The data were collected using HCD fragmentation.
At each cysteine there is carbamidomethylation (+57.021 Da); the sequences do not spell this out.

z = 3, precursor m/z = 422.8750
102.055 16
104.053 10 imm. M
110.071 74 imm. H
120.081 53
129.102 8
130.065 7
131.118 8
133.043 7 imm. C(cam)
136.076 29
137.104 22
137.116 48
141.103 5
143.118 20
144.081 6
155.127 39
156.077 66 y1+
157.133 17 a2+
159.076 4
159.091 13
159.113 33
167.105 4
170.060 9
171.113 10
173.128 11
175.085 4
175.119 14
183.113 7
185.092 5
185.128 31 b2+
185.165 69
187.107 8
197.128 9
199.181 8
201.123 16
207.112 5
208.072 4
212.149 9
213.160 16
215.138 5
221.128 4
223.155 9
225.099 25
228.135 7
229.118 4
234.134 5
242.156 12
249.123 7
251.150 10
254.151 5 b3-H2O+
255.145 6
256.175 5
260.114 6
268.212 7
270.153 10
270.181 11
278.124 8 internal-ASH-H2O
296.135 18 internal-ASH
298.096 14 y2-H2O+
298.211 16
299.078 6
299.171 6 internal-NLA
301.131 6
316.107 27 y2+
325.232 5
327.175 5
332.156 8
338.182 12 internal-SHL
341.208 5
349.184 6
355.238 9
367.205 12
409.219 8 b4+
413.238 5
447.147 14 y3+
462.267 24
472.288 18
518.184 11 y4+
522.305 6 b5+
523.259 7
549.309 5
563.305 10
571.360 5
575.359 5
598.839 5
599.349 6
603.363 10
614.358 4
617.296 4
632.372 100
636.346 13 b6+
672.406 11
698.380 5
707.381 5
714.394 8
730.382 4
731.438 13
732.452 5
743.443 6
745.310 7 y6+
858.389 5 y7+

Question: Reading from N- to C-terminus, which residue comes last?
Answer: That is histidine (H).

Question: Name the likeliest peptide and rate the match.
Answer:
1. LASHLNLAMCH	99%

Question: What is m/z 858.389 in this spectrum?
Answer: The peak at m/z 858.389 is y7+: the last 7 residues (LNLAMCH), charge 1+.

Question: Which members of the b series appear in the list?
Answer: b2, b4, b5 and b6.